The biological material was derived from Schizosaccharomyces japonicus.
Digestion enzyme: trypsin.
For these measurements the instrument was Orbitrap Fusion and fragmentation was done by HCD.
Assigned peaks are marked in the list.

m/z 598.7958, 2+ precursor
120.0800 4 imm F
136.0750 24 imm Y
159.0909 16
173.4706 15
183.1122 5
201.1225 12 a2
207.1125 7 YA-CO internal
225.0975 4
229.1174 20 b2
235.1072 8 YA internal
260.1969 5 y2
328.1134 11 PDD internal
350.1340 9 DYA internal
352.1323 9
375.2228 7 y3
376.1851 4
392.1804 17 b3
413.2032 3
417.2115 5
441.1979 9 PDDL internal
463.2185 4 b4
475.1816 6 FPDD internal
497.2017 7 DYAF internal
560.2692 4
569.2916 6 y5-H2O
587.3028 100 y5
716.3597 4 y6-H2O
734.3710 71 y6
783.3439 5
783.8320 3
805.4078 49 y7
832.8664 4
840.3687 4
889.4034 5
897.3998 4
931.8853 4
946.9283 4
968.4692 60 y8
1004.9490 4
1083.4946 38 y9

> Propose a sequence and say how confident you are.
#1 IDYAFPDDLK | 99%

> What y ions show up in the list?
y2, y3, y5, y6, y7, y8 and y9.

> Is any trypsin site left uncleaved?
The peptide contains none.

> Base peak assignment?
That's y5 at m/z 587.3028, in other words the last 5 residues (PDDLK), charge 1+.

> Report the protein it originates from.
Translation elongation factor EF-1 gamma subunit (SJAG_02017, B6JZH7), residues 296 to 305.